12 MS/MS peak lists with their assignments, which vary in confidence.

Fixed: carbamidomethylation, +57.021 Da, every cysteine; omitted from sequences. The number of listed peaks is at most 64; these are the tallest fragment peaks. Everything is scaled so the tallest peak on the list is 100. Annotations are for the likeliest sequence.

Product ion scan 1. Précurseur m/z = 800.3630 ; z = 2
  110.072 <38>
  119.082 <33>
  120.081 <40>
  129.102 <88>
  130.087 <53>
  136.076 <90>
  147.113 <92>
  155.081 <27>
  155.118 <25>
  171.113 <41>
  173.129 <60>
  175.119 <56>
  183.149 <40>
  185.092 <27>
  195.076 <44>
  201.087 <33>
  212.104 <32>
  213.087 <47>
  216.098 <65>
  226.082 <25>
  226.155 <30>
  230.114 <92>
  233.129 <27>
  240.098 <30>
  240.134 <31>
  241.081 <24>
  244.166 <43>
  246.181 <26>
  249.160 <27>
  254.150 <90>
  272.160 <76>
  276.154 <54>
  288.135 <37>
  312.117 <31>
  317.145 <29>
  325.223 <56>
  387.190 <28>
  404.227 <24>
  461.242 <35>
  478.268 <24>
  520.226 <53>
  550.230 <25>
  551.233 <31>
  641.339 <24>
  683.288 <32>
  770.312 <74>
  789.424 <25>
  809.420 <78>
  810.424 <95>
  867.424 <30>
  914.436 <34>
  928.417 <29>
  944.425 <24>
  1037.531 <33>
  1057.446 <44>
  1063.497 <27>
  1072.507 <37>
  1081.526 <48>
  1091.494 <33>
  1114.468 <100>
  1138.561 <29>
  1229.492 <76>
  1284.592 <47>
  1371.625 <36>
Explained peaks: none made
Sequence: no reliable match

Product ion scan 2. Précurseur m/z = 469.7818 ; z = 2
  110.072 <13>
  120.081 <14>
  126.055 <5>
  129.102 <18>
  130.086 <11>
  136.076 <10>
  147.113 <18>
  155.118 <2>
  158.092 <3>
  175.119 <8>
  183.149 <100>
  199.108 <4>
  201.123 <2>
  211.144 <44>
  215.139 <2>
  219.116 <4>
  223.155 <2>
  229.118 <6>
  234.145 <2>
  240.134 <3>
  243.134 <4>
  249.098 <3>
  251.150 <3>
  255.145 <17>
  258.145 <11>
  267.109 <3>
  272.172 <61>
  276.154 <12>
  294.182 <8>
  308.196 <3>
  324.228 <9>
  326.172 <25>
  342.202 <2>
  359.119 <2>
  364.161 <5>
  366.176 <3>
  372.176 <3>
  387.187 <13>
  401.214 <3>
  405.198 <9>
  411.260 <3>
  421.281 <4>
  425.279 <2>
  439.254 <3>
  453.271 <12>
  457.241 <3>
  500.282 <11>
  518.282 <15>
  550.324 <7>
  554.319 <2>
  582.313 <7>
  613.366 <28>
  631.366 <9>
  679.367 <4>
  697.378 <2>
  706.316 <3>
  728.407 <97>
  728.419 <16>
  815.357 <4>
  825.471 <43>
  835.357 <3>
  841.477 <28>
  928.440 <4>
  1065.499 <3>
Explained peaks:
- 147.113: y(1) +K
- 276.154: y(2) +E
- 405.198: y(3) +E
- 518.282: y(4) +I
- 631.366: y(5) +L
- 728.419: y(6) +P
- 825.471: y(7) +P
- 211.144: b(2) +LP
- 308.196: b(3) +P
- 421.281: b(4) +L
- 129.102: y(1)-H2O
- 130.086: y(1)-NH3
- 258.145: y(2)-H2O
- 387.187: y(3)-H2O
- 183.149: a(2)
- 215.139: int IE-CO
- 243.134: int IE
- 324.228: int PLI
- 372.176: int IEE
- 453.271: int PLIE
- 550.324: int PPLIE
- 582.313: int PLIEE
- 679.367: int PPLIEE
Sequence: LPPLIEEK
How sure: confident
Alternatives: nothing close
Mods: none | Intensity explained: 48% | Taxon: Spodoptera frugiperda

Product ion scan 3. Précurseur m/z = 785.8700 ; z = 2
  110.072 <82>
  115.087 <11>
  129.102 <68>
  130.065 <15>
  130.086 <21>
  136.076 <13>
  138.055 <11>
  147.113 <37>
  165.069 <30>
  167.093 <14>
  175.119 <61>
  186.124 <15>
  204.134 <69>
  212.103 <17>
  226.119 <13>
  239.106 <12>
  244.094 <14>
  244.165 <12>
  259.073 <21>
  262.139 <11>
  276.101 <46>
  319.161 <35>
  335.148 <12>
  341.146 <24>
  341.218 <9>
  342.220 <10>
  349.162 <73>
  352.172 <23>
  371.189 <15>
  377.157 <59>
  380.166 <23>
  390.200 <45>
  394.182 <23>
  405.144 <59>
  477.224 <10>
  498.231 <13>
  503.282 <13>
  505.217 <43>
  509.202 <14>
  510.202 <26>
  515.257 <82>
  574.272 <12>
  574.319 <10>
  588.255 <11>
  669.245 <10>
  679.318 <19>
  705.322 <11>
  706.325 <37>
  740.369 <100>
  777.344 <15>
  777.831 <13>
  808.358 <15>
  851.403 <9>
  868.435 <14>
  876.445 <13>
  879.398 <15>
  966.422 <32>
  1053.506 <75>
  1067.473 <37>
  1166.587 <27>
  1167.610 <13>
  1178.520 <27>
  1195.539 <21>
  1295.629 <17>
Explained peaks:
- 147.113: y(1) +K
- 204.134: y(2) +G
- 319.161: y(3) +D
- 390.200: y(4) +A
- 503.282: y(5) +L
- 574.319: y(6) +A
- 380.166: b(4)
- 669.245: b(6) +CE
- 129.102: y(1)-H2O
- 130.086: y(1)-NH3
- 186.124: y(2)-H2O
- 352.172: a(4)
- 244.094: int ADG
- 371.189: int ALAD
- 110.072: H immonium
Sequence: GANHCEQSIALADGK
How sure: probable
Alternatives: nothing close
Mods: only the fixed ones | Intensity explained: 27%
Probable co-eluting peptide: M(+15.99)QELGQQPQPGADR (2+, m/z 785.87): y(1) 175.119, b(2) 276.101, b(3) 405.144, y(5) 515.257, y(7) 740.369, y(10) 1053.506, y(11) 1166.587, y(12) 1295.629

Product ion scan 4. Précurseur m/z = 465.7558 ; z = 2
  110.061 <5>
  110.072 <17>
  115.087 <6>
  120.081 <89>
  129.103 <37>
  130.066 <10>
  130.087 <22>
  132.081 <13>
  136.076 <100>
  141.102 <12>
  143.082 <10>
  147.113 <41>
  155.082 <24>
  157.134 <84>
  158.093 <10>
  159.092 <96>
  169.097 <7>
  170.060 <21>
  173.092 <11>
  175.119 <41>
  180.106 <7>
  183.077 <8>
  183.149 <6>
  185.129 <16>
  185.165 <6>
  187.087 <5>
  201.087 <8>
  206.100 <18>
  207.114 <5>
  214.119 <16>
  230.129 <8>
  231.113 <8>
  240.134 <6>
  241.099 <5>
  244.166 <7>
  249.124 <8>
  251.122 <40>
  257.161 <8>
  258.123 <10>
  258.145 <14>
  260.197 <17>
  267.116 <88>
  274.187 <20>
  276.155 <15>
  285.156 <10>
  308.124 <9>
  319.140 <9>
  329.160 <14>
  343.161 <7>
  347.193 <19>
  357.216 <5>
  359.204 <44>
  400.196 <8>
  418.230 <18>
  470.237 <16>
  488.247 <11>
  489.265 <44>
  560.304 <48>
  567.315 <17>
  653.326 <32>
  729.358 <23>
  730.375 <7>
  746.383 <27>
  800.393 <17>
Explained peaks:
- 147.113: y(1) +K
- 276.155: y(2) +E
- 347.193: y(3) +A
- 418.230: y(4) +A
- 489.265: y(5) +A
- 560.304: y(6) +A
- 746.383: y(7) +W
- 185.129: b(2) +AL
- 129.103: y(1)-H2O
- 130.087: y(1)-NH3
- 258.145: y(2)-H2O
- 729.358: y(7)-NH3
- 157.134: a(2)
- 214.119: int AAA
- 285.156: int AAAA
- 329.160: int WAA
- 343.161: int AAAE
- 400.196: int WAAA
- 159.092: W immonium
Sequence: ALWAAAAEK
How sure: confident
Alternatives: nothing close
Mods: none | Intensity explained: 40%

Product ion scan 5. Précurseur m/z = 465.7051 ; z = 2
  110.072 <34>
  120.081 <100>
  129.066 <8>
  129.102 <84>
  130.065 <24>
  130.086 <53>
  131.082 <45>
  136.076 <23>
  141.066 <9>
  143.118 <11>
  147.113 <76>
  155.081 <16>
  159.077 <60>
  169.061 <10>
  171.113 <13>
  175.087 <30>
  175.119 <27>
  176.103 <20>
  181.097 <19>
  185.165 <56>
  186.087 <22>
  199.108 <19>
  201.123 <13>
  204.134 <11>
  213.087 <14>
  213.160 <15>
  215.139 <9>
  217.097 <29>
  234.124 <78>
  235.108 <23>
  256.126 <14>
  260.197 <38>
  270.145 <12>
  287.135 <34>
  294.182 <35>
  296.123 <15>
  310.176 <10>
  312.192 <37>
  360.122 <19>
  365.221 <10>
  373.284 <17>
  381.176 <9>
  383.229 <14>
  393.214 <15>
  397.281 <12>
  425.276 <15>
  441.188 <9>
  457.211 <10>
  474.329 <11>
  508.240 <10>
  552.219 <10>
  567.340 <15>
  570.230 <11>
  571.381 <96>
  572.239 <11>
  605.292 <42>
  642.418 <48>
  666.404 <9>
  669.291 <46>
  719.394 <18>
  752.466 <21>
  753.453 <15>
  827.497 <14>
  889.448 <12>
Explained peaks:
- 147.113: y(1) +K
- 310.176: y(2) +Y
- 457.211: y(3) +M(+15.99)
- 572.239: y(4) +D
- 669.291: y(5) +P
- 129.102: y(1)-H2O
- 130.086: y(1)-NH3
- 393.214: y(3)-CH4SO
- 508.240: y(4)-CH4SO
- 605.292: y(5)-CH4SO
- 234.124: a(2)
- 360.122: int PDM(+15.99)
- 120.081: F immonium
- 136.076: Y immonium
Sequence: NFPDM(+15.99)YK
How sure: probable
Alternatives: nothing close
Mods: oxidation on M5 | Intensity explained: 35%

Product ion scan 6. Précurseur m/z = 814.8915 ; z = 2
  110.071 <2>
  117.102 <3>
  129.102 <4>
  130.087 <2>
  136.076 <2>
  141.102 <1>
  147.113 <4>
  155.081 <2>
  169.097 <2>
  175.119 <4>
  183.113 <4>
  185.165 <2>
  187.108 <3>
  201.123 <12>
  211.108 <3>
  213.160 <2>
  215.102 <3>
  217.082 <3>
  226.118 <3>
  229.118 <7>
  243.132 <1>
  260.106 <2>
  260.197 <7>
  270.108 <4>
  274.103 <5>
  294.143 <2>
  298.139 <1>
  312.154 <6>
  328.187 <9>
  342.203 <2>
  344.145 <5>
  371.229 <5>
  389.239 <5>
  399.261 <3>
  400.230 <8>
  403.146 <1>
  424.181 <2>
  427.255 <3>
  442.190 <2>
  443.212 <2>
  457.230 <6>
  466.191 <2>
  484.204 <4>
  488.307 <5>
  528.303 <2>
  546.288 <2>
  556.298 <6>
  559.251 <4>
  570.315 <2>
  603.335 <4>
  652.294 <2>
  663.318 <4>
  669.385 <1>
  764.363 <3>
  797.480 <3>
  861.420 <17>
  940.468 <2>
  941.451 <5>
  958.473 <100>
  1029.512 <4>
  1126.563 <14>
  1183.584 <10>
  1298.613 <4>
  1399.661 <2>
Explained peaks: none made
Sequence: unknown

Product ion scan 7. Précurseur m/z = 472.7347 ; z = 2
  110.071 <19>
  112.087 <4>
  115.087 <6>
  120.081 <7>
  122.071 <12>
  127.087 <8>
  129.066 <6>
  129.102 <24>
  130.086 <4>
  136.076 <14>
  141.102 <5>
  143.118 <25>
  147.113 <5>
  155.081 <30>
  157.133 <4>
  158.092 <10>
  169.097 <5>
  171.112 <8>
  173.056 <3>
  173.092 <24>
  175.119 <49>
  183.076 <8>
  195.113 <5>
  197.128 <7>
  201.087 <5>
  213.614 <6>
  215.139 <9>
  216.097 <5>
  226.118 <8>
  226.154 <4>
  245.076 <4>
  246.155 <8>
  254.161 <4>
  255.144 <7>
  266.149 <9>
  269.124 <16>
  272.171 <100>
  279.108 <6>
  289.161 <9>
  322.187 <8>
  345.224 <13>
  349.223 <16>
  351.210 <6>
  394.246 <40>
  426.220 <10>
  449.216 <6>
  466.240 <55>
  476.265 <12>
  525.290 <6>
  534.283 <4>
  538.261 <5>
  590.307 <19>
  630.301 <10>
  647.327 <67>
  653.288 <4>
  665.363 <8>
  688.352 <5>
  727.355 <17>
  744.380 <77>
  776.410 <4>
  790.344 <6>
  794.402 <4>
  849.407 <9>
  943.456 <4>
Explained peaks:
- 175.119: y(1) +R
- 345.224: y(3) +GL
- 476.265: y(4) +M
- 590.307: y(5) +N
- 647.327: y(6) +G
- 744.380: y(7) +P
- 201.087: b(2) +EA
- 158.092: y(1)-NH3
- 630.301: y(6)-NH3
- 727.355: y(7)-NH3
- 183.076: b(2)-H2O
- 173.092: a(2)
- 226.118: int APG
- 269.124: int PGN
- 112.087: R-NH3 immonium
Sequence: EAPGNMGLR
How sure: confident
Alternatives: nothing close
Mods: none | Intensity explained: 37%

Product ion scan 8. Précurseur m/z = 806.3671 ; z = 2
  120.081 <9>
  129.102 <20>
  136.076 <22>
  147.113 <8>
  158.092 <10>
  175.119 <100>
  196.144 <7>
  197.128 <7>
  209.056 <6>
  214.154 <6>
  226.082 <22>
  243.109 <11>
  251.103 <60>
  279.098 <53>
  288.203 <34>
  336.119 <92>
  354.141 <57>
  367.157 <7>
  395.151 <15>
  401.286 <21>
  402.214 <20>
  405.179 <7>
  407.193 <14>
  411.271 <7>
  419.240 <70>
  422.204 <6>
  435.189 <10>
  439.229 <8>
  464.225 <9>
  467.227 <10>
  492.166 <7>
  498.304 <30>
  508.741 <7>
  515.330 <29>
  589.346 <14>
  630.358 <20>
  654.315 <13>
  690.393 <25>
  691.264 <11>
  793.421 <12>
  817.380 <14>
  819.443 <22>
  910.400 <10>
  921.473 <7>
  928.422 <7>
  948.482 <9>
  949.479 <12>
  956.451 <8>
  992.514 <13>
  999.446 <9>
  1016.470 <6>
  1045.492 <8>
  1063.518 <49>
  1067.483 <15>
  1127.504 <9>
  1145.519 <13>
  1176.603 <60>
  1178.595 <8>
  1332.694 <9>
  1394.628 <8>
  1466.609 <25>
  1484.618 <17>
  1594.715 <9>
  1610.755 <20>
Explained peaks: none made
Sequence: no confident match

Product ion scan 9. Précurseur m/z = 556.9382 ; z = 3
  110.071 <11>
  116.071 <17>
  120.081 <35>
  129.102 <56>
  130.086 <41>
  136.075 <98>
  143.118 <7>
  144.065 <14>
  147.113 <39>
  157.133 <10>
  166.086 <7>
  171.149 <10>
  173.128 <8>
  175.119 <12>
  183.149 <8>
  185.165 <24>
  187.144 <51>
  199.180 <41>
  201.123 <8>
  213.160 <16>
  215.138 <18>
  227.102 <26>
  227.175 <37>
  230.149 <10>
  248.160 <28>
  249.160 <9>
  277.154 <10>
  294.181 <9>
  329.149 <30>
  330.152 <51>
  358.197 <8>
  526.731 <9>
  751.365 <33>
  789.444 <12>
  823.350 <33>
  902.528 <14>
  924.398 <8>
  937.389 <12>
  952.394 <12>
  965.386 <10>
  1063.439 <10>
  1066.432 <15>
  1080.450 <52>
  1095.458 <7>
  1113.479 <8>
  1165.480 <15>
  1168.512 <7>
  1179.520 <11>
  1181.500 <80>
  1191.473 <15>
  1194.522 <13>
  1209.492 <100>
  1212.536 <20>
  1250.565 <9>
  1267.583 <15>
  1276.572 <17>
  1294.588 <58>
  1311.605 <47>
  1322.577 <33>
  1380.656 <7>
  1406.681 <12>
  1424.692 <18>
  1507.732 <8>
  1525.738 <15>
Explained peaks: none made
Sequence: not identified

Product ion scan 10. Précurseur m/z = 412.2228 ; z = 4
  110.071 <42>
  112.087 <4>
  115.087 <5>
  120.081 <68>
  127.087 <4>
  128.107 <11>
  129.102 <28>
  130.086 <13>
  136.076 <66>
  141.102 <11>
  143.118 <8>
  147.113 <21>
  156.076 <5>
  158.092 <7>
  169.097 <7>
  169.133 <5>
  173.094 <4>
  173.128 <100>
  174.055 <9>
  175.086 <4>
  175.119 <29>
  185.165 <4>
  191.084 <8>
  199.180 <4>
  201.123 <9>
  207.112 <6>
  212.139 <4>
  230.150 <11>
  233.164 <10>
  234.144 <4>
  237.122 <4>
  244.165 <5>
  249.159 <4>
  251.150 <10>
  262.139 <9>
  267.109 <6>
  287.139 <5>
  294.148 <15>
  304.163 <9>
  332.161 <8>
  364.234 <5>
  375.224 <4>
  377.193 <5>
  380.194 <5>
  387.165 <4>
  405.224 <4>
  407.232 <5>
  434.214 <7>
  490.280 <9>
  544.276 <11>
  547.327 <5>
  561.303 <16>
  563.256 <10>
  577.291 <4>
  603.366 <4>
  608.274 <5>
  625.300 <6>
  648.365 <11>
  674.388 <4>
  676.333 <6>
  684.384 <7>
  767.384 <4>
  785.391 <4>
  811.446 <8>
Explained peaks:
- 147.113: y(1) +K
- 244.165: y(2) +P
- 811.446: y(6)
- 364.234: b(3) +LLH
- 129.102: y(1)-H2O
- 130.086: y(1)-NH3
- 199.180: a(2)
- 332.161: int PAY
- 380.194: int LHE
- 405.224: int TFR
- 110.071: H immonium
- 112.087: R-NH3 immonium
- 120.081: F immonium
- 136.076: Y immonium
Sequence: LLHESSPAYTFRPK
How sure: probable
Alternatives: nothing close
Mods: none | Intensity explained: 38% | Taxon: Spodoptera frugiperda

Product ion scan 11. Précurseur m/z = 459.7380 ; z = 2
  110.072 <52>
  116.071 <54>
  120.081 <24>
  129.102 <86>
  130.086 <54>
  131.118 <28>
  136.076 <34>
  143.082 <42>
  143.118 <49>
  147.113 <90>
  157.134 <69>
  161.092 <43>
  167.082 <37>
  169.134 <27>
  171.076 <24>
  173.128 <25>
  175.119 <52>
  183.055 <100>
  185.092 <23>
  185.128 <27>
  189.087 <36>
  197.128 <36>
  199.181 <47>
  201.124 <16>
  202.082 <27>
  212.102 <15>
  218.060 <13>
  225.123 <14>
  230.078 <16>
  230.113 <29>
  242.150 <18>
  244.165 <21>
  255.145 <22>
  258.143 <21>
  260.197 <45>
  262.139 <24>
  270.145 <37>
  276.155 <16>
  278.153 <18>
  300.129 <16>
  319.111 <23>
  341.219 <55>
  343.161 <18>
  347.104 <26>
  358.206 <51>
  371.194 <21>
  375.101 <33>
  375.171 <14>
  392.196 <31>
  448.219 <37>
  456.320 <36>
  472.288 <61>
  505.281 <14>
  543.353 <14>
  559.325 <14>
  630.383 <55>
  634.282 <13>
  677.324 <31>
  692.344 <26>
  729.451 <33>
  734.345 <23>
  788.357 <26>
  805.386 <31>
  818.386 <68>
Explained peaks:
- 147.113: y(1) +K
- 262.139: y(2) +D
- 448.219: y(3) +W
- 677.324: y(5) +TQ
- 805.386: y(6) +Q
- 242.150: b(2) +IQ
- 129.102: y(1)-H2O
- 130.086: y(1)-NH3
- 788.357: y(6)-NH3
- 225.123: b(2)-NH3
Sequence: IQTQWDK
How sure: likely
Alternatives: LQTQWDK [unlikely]

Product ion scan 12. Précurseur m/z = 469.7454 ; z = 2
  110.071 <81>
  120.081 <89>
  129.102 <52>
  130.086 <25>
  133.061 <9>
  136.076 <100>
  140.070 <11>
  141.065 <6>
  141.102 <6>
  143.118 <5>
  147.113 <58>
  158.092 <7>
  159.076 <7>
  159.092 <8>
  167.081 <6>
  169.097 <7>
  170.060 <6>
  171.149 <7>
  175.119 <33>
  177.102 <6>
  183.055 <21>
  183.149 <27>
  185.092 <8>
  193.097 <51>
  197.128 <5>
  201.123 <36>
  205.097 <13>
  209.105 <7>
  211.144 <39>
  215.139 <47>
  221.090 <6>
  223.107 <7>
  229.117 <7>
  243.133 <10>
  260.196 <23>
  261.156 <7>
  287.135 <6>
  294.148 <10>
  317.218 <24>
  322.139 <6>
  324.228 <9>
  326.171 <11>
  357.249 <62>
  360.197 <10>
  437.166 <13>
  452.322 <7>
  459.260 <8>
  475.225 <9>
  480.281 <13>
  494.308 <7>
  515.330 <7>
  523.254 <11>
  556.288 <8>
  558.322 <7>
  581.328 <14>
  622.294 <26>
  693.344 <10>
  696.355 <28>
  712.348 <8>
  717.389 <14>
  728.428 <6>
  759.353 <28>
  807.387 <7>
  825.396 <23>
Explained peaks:
- 147.113: y(1) +K
- 260.196: y(2) +L
- 317.218: y(3) +G
- 480.281: y(4) +Y
- 581.328: y(5) +T
- 696.355: y(6) +D
- 825.396: y(7) +E
- 243.133: b(2) +LE
- 129.102: y(1)-H2O
- 130.086: y(1)-NH3
- 807.387: y(7)-H2O
- 215.139: a(2)
- 322.139: int TYG
- 437.166: int DTYG
- 136.076: Y immonium
Sequence: LEDTYGLK
How sure: confident
Alternatives: nothing close
Mods: none | Intensity explained: 36%

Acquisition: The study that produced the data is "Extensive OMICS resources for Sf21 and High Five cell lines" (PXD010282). Species listed for the study: Spodoptera frugiperda and Trichoplusia ni. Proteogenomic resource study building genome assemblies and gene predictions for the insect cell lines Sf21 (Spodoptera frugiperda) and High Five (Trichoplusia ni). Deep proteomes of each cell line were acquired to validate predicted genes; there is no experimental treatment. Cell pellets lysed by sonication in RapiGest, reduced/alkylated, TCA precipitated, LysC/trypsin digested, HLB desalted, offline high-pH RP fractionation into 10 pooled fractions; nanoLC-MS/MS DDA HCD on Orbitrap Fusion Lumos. The proteins had been digested by trypsin. The software merged each recognised isotope cluster into one peak at charge 1.